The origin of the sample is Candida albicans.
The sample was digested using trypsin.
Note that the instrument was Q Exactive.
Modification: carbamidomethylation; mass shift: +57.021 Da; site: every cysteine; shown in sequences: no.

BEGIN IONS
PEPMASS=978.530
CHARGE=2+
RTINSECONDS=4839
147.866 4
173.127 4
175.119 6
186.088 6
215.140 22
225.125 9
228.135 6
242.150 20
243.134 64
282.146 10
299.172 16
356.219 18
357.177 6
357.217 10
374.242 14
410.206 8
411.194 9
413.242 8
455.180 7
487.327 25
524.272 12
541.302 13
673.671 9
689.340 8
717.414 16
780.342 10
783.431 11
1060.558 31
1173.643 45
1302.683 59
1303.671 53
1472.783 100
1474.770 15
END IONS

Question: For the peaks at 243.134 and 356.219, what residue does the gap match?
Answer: The gap comes to 113.085. The residue that fits is leucine or isoleucine (L/I), residue mass 113.084.

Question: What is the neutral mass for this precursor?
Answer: Computed: 1955.045 Da. Method: (m/z − 1.00728) × 2.

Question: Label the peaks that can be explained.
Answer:
374.24 y3
487.33 y4
717.41 y6
1060.56 y9
1173.64 y10
1302.68 y11
1472.78 y13
243.13 b2
356.22 b3
541.30 b5
783.43 b7
357.22 y3-NH3
225.13 b2-H2O
524.27 b5-NH3
215.14 a2
186.09 QG internal
228.14 LN internal
242.15 LQ internal
299.17 LQG internal
357.18 ELN internal
413.24 GIEL internal

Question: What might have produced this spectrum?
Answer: LELQGIELDDITELNIK [near certain]

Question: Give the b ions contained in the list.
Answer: b2, b3, b5 and b7.

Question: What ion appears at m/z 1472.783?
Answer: m/z 1472.783 is assigned as y13, that is, the last 13 residues (GIELDDITELNIK), charge 1+.

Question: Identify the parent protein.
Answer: Mitochondrial 54S ribosomal protein YmL8 (MRPL8, Q59RQ4), residues 148 to 164.